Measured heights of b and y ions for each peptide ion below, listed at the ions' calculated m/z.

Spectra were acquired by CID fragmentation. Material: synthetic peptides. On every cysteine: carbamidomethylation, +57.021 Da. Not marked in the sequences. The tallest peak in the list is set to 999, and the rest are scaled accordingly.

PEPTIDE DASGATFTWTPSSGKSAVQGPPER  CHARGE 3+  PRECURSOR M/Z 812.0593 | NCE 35
m/z:274.103 abundance:21 id:b3; m/z:331.125 abundance:12 id:b4; m/z:342.177 abundance:12 id:y6^2; m/z:401.214 abundance:5 id:y3; m/z:402.162 abundance:82 id:b5; m/z:427.230 abundance:2 id:y8^2; m/z:498.267 abundance:70 id:y4; m/z:503.210 abundance:67 id:b6; m/z:555.289 abundance:120 id:y5; m/z:563.304 abundance:28 id:y11^2
m/z:650.278 abundance:85 id:b7; m/z:650.336 abundance:85 id:y13^2; m/z:683.347 abundance:100 id:y6; m/z:698.863 abundance:493 id:y14^2; m/z:747.847 abundance:20 id:b15^2; m/z:749.386 abundance:630 id:y15^2; m/z:751.326 abundance:141 id:b8; m/z:782.416 abundance:152 id:y7; m/z:826.881 abundance:17 id:b17^2; m/z:842.426 abundance:544 id:y16^2
m/z:853.453 abundance:44 id:y8; m/z:876.415 abundance:29 id:b18^2; m/z:892.950 abundance:869 id:y17^2; m/z:937.405 abundance:73 id:b9; m/z:940.445 abundance:97 id:b19^2; m/z:940.485 abundance:97 id:y9; m/z:966.484 abundance:723 id:y18^2; m/z:968.955 abundance:85 id:b20^2; m/z:1017.008 abundance:999 id:y19^2; m/z:1017.482 abundance:999 id:b21^2
m/z:1038.453 abundance:79 id:b10; m/z:1052.526 abundance:147 id:y20^2; m/z:1068.580 abundance:15 id:y10; m/z:1081.037 abundance:310 id:y21^2; m/z:1124.553 abundance:154 id:y22^2; m/z:1125.601 abundance:82 id:y11; m/z:1130.529 abundance:35 id:b23^2; m/z:1135.505 abundance:3 id:b11; m/z:1212.633 abundance:5 id:y12; m/z:1222.537 abundance:10 id:b12
m/z:1299.665 abundance:2 id:y13; m/z:1309.570 abundance:8 id:b13; m/z:1366.591 abundance:2 id:b14; m/z:1396.718 abundance:7 id:y14; m/z:1494.686 abundance:3 id:b15; m/z:1497.766 abundance:1 id:y15; m/z:1581.718 abundance:1 id:b16; m/z:1652.755 abundance:3 id:b17; m/z:1751.823 abundance:2 id:b18

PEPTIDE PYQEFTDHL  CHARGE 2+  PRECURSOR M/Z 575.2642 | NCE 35
m/z:243.121 abundance:55 id:y4^2; m/z:261.123 abundance:138 id:b2; m/z:269.161 abundance:36 id:y2; m/z:381.177 abundance:5 id:y6^2; m/z:384.188 abundance:38 id:y3; m/z:389.182 abundance:91 id:b3; m/z:445.206 abundance:77 id:y7^2; m/z:485.235 abundance:73 id:y4; m/z:509.717 abundance:999 id:b8^2; m/z:518.225 abundance:297 id:b4
m/z:526.738 abundance:29 id:y8^2; m/z:632.304 abundance:94 id:y5; m/z:665.293 abundance:28 id:b5; m/z:761.346 abundance:150 id:y6; m/z:766.341 abundance:10 id:b6; m/z:881.368 abundance:51 id:b7; m/z:889.405 abundance:425 id:y7; m/z:1018.427 abundance:28 id:b8; m/z:1052.468 abundance:60 id:y8

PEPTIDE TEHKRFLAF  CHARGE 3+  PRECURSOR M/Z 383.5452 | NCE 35
m/z:166.086 abundance:223 id:y1; m/z:231.098 abundance:36 id:b2; m/z:237.123 abundance:21 id:y2; m/z:326.680 abundance:3 id:b5^2; m/z:327.192 abundance:4 id:y5^2; m/z:350.207 abundance:11 id:y3; m/z:368.156 abundance:207 id:b3; m/z:391.240 abundance:9 id:y6^2; m/z:400.214 abundance:4 id:b6^2; m/z:456.756 abundance:66 id:b7^2
m/z:459.769 abundance:333 id:y7^2; m/z:492.275 abundance:999 id:b8^2; m/z:496.251 abundance:15 id:b4; m/z:497.276 abundance:4 id:y4; m/z:524.290 abundance:42 id:y8^2; m/z:652.353 abundance:7 id:b5; m/z:653.377 abundance:6 id:y5; m/z:781.472 abundance:1 id:y6; m/z:799.421 abundance:1 id:b6